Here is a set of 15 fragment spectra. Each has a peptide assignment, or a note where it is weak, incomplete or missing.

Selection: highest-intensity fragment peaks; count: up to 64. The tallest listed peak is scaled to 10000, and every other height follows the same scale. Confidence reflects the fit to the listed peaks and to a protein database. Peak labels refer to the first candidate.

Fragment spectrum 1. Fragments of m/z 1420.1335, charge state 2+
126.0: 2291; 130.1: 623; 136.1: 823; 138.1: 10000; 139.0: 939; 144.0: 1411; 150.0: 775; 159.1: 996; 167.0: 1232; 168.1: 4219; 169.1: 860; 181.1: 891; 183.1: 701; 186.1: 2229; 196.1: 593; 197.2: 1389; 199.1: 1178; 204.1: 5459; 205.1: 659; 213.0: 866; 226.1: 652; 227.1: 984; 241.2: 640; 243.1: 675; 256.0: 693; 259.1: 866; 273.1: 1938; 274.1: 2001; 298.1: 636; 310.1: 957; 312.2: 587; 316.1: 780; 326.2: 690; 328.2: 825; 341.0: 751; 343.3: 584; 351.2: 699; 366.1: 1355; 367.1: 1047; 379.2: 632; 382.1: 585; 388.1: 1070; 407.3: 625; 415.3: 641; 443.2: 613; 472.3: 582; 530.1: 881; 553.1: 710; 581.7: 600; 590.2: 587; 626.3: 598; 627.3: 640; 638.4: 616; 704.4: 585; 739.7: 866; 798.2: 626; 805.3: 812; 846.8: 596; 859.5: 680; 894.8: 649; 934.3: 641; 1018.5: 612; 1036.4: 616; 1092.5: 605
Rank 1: no peptide assigned
Precursor neutral mass: 2838.252 Da

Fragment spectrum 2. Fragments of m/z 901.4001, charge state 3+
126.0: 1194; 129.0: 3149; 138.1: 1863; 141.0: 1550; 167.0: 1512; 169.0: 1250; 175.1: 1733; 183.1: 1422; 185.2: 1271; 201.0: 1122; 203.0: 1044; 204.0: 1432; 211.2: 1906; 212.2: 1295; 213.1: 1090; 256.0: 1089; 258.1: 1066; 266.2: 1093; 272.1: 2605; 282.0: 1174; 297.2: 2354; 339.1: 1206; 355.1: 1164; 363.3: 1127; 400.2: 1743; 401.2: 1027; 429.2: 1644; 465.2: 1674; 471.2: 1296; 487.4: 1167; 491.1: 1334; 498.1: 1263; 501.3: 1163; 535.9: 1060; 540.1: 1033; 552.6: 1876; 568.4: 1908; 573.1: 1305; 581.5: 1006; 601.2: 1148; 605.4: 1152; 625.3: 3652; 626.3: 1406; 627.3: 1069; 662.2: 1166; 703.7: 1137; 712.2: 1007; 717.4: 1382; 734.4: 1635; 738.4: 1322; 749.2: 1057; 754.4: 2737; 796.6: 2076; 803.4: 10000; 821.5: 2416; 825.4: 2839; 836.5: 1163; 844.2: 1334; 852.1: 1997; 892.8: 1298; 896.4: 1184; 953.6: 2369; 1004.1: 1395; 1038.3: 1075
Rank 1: unidentified
Precursor neutral mass: 2701.178 Da

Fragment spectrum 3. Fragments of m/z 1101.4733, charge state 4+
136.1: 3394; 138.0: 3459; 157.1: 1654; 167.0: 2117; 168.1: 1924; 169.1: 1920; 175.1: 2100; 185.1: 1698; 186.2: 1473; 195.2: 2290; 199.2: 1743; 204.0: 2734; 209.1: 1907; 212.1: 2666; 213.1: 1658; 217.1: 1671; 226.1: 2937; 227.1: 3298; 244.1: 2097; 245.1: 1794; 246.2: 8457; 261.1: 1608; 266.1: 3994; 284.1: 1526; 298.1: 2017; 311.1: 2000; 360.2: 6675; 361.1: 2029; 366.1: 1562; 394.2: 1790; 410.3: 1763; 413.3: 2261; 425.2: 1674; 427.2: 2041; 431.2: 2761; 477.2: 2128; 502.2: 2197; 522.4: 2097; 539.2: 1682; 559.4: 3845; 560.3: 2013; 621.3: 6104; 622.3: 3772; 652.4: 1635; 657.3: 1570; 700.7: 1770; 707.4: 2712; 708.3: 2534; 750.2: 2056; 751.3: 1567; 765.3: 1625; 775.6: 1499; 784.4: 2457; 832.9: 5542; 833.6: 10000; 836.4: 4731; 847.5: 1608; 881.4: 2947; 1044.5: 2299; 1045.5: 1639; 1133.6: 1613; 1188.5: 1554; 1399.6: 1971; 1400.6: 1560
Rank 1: unidentified
Precursor neutral mass: 4401.864 Da

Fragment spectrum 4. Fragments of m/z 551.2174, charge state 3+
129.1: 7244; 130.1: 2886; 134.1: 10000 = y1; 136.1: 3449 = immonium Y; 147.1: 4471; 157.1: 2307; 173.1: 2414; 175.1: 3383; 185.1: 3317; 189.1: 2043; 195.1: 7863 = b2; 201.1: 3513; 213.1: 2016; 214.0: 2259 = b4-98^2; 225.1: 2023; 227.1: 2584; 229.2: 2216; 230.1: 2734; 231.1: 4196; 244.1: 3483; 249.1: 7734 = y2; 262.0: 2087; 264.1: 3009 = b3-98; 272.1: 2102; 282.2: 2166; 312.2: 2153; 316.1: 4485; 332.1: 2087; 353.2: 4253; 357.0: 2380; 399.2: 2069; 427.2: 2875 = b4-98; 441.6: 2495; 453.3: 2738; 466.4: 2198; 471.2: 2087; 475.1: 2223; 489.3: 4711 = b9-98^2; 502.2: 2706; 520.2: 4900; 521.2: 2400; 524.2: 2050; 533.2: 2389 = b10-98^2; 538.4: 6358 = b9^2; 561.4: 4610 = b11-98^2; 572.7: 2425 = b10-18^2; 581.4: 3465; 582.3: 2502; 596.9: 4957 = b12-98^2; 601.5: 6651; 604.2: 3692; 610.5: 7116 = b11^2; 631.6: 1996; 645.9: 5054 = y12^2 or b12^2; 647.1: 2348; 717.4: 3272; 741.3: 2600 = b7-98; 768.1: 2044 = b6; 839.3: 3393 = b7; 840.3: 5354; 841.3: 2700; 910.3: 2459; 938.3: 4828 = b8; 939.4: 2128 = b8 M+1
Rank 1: HGS[+79.9663]YENAVHSGALDD [fairly high]
Mods: phosphorylation on S3
Protein: T-complex protein 1 subunit alpha (Tcp1, P11983)
Precursor neutral mass: 1650.630 Da

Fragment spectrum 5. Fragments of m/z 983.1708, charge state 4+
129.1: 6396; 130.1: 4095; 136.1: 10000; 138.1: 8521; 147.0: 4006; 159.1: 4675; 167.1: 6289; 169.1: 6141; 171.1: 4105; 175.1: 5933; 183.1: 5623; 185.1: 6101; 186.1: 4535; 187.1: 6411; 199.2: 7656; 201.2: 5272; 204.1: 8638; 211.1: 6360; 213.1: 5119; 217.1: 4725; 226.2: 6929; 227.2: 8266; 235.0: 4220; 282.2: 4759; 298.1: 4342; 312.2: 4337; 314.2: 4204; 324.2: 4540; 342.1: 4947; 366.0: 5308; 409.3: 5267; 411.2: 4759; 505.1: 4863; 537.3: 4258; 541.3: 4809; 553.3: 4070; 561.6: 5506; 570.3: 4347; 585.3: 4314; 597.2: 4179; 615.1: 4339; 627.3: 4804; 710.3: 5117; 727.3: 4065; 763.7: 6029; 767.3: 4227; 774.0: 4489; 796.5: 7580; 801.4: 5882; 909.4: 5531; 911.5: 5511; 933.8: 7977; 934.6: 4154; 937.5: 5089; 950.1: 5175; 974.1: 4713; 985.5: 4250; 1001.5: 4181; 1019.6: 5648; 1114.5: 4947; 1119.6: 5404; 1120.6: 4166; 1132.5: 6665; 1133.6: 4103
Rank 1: unknown
Precursor neutral mass: 3928.654 Da

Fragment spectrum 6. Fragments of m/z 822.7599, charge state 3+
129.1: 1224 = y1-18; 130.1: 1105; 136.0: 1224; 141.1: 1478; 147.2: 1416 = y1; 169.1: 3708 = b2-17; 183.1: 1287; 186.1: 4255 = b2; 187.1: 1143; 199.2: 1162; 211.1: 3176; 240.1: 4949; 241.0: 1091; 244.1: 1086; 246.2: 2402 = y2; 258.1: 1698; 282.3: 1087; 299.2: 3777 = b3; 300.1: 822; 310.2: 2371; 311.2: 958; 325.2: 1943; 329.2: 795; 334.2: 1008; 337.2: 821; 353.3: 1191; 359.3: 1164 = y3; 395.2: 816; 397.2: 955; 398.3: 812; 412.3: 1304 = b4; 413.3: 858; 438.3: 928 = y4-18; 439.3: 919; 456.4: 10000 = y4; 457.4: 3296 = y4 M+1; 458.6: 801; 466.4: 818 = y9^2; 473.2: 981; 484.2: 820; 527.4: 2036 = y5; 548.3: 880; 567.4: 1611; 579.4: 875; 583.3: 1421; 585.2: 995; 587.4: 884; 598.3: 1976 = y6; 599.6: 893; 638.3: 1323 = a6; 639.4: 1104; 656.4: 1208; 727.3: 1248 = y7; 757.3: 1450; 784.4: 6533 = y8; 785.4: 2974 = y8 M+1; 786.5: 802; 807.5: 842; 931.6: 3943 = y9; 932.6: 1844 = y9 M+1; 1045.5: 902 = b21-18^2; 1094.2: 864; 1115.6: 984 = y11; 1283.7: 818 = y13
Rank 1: GQLISS[+79.9663]PTFTAPAALFGEAAPLVK [low] / GQLIS[+79.9663]SPTFTAPAALFGEAAPLVK [very low] / GQLISSPT[+79.9663]FTAPAALFGEAAPLVK [very low] / GQLISSPTFT[+79.9663]APAALFGEAAPLVK [very low]
Localization is not certain.
Protein: Coiled-coil domain-containing protein 120 (Ccdc120, A2AEV7)
Precursor neutral mass: 2465.258 Da

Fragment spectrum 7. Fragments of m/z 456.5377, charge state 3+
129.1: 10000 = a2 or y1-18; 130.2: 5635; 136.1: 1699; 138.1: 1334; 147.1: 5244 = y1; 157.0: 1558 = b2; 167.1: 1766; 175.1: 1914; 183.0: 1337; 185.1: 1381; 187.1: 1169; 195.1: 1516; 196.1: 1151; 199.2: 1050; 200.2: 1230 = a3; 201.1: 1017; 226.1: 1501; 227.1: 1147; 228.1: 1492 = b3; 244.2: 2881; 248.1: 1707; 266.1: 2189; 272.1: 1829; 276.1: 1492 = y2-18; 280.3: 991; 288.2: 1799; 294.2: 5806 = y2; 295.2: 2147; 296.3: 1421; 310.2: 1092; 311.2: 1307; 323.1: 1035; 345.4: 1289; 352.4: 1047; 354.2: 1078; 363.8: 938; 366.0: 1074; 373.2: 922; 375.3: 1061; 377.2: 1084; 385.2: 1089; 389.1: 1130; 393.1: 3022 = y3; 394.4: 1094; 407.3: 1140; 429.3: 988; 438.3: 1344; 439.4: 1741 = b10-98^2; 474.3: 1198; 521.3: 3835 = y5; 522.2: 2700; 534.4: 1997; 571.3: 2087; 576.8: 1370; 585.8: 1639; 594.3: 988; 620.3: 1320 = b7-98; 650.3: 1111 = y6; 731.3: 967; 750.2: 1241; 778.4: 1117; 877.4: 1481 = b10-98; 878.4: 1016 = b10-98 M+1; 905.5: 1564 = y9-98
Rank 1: VGAHGS[+79.9663]EEGAVFK [high]
Mods: phosphorylation on S6
Protein: Cytoskeleton-associated protein 4 (Ckap4, Q8BMK4)
Precursor neutral mass: 1366.591 Da

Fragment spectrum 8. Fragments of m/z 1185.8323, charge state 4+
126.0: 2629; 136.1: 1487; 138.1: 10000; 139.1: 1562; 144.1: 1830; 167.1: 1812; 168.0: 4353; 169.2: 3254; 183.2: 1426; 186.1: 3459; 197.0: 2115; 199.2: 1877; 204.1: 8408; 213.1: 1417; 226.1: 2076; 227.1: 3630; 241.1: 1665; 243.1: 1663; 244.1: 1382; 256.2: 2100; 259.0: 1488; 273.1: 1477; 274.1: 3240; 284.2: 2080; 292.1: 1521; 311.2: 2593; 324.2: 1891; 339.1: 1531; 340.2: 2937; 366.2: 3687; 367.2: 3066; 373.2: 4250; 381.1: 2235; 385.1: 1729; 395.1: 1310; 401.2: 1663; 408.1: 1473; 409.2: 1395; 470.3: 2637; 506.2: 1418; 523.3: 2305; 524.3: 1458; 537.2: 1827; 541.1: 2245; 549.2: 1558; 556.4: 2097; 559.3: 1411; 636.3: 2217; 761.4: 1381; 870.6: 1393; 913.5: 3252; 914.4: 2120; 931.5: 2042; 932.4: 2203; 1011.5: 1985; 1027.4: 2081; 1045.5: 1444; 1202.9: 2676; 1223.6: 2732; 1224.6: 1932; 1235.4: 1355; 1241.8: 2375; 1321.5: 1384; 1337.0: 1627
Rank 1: no reliable match
Precursor neutral mass: 4739.300 Da

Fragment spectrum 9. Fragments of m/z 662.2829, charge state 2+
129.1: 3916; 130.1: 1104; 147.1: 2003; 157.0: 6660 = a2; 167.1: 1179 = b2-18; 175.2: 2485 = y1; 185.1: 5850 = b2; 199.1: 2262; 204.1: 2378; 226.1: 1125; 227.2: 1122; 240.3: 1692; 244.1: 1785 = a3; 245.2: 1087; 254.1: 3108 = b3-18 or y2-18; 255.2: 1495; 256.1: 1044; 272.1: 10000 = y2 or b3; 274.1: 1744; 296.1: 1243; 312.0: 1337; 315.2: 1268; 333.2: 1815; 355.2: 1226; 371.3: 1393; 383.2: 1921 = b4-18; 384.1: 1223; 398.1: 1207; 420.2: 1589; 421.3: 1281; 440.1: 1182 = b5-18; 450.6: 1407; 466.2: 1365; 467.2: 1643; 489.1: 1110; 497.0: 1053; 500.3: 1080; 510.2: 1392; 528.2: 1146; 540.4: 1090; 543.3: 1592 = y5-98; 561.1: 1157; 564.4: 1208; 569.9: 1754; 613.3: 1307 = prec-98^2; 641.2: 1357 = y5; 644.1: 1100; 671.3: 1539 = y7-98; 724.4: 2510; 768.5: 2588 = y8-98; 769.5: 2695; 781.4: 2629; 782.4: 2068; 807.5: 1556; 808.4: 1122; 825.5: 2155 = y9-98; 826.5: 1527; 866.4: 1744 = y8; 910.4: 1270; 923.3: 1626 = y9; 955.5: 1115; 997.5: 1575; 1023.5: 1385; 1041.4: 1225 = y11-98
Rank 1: SPSEGPGATTS[+79.9663]PR [fairly high]
Mods: phosphorylation on S11
Protein: Adenomatous polyposis coli protein (Apc, Q61315)
Precursor neutral mass: 1322.551 Da

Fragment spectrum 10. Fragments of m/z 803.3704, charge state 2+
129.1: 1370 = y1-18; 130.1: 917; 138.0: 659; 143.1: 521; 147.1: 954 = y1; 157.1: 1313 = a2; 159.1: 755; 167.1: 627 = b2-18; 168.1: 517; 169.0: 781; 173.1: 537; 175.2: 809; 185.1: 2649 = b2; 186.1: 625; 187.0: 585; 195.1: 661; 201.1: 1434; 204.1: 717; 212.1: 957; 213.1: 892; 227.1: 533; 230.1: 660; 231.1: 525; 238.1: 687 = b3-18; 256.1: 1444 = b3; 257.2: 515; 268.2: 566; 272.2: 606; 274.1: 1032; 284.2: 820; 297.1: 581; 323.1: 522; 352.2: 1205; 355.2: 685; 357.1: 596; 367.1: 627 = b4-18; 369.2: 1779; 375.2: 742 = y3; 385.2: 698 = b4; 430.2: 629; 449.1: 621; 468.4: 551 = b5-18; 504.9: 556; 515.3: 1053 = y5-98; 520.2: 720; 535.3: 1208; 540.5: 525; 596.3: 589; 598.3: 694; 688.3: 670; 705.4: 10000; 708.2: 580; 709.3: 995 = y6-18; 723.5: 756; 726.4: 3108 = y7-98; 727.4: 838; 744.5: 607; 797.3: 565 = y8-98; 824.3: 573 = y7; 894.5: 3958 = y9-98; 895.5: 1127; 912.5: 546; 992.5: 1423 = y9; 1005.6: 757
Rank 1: LAAETQPAPNAS[+79.9663]PMK [high]
Mods: phosphorylation on S12
Protein: Voltage-dependent N-type calcium channel subunit alpha-1B (Cacna1b, O55017)
Precursor neutral mass: 1604.726 Da

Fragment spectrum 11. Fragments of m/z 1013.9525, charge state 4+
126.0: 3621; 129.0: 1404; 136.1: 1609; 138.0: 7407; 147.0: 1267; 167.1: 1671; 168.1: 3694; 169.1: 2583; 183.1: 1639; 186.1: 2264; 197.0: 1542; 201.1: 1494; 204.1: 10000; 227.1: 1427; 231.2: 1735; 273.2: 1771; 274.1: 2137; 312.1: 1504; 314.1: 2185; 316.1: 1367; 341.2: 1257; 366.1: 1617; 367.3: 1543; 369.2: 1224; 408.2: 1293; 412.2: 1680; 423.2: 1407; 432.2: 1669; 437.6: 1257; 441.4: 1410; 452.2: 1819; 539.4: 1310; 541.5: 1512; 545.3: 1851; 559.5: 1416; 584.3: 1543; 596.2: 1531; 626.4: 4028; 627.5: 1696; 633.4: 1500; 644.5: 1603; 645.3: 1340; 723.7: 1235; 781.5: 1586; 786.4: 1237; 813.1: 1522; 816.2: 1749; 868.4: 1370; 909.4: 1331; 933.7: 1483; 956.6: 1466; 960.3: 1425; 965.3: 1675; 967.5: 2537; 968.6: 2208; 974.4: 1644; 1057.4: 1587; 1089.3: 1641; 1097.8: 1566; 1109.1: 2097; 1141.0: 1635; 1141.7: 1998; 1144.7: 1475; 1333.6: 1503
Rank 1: none found
Precursor neutral mass: 4051.781 Da

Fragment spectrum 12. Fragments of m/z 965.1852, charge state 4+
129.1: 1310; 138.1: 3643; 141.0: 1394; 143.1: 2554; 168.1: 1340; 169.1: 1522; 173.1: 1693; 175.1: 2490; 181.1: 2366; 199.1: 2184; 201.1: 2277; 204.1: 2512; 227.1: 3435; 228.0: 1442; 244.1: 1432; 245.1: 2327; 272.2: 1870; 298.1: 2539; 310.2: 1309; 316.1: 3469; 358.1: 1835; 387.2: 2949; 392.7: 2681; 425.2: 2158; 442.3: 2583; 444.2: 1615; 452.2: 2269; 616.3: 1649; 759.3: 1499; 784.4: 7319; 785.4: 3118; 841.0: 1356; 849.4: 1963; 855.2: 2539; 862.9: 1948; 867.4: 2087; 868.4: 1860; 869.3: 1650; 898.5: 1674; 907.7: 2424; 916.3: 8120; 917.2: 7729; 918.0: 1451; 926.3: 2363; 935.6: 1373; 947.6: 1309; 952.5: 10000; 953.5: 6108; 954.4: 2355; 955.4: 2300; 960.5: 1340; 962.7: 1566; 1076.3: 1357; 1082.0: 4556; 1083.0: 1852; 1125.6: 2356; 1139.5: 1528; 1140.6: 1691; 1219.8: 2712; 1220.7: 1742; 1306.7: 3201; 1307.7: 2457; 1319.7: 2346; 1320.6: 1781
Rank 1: no confident match
Precursor neutral mass: 3856.712 Da

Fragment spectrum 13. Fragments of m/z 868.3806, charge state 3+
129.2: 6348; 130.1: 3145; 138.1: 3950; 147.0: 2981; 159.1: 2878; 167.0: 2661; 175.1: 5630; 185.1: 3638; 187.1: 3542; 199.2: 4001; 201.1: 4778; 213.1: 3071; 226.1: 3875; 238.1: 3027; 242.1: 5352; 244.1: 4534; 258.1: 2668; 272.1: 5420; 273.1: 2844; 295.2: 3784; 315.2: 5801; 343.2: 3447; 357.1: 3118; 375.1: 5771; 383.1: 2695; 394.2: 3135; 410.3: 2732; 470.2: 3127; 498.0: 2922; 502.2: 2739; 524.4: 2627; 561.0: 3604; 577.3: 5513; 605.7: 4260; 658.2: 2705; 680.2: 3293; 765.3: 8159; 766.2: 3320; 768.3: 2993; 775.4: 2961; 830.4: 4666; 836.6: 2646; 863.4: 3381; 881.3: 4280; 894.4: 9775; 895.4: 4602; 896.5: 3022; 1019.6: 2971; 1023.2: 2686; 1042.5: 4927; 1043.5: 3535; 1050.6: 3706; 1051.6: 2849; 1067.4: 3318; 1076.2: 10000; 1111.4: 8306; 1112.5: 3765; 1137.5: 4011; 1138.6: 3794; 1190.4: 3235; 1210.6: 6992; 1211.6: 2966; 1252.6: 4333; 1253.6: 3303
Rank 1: unidentified
Precursor neutral mass: 2602.120 Da

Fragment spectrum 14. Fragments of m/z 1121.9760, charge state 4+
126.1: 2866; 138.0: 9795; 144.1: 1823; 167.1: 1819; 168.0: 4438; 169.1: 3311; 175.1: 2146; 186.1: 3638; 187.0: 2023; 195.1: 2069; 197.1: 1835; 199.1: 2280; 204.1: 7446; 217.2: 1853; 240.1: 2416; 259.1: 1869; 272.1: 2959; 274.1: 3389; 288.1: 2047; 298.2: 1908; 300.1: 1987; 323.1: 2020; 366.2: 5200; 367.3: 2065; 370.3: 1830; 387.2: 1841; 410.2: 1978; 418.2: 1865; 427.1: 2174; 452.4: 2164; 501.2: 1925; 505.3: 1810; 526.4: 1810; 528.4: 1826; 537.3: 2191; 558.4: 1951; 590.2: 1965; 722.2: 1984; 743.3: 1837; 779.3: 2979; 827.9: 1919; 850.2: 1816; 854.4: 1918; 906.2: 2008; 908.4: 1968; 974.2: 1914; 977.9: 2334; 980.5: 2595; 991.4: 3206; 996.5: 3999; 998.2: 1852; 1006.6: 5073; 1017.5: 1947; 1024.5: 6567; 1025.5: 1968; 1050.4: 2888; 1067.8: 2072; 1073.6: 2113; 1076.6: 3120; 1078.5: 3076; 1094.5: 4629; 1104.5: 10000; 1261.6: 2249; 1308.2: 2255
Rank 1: unknown
Precursor neutral mass: 4483.875 Da

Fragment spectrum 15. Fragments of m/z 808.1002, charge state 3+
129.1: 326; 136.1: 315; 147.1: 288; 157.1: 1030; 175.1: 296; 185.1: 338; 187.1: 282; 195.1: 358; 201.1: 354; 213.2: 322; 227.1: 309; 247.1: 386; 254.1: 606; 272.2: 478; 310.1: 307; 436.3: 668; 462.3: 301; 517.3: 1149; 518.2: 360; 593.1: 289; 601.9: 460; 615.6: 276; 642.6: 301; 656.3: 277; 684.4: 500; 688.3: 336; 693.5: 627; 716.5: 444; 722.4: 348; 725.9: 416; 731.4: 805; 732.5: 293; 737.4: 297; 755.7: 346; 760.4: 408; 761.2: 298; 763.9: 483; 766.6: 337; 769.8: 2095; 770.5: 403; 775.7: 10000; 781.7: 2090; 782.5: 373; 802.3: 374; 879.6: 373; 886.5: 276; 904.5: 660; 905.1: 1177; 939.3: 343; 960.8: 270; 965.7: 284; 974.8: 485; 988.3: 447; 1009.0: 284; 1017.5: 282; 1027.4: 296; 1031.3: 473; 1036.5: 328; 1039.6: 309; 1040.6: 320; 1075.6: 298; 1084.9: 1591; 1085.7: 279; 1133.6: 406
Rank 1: unknown
Precursor neutral mass: 2421.279 Da

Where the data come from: Taxon: Mus musculus. The peptides were measured on Orbitrap Fusion Lumos. Fragment m/z values are accurate only to about 0.5.